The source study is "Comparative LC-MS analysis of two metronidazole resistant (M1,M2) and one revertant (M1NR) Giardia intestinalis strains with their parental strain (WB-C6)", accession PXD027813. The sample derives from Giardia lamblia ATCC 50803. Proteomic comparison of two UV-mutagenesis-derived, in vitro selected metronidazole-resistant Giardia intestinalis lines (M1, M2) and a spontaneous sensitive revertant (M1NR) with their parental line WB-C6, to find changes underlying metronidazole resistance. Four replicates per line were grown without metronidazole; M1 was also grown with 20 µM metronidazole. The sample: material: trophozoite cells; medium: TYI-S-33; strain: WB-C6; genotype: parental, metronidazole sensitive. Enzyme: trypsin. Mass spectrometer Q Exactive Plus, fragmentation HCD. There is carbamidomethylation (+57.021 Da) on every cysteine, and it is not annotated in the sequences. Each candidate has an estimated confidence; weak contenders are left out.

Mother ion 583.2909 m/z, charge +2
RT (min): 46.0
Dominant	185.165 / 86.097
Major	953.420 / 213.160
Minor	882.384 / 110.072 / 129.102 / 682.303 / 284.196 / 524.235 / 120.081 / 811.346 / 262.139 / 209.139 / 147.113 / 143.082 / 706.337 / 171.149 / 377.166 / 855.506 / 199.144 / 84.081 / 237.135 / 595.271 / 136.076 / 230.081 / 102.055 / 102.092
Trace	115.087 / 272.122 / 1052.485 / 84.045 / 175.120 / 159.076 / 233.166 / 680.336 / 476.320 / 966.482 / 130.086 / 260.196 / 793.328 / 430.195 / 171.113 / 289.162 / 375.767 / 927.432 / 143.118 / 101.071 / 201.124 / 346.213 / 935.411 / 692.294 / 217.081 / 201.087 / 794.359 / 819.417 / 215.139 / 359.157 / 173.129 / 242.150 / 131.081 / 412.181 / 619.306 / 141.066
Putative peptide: LVAAESAFDDK
P(correct): 99%
PTMs: none; Chemical formula: C51H80N12O19; Precursor error: +0.8 ppm; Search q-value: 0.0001; Protein match: Nucleolar GTP-binding protein 1 (GL50803_0016371, A8BMM8); Location: 523-533; Order not shown by the fragments: none
Peak annotations: imm(E-H2O) = 84.05, imm(K-NH3) = 84.08, imm(L/I) = 86.10, imm(E) = 102.06, int(AA-CO) = 115.09, imm(F) = 120.08, y1-H2O = 129.10, y1-NH3 = 130.09, int(SA-CO) = 131.08, int(SA-H2O) = 141.07, int(AA) = 143.08, int(VA-CO) = 143.12, y1 = 147.11, int(SA) = 159.08, int(VA) = 171.11, a2 = 185.17, int(AE) = 201.09, b2 = 213.16, int(ES) = 217.08, int(VAA) = 242.15, y2 = 262.14, int(AAE) = 272.12, b3 = 284.20, y3-H2O = 359.16, y3 = 377.17, y4 = 524.24, y5 = 595.27, y6 = 682.30, y7-H2O = 793.33, y7 = 811.35, y8 = 882.38, y9-H2O = 935.41, y9 = 953.42, y10 = 1052.49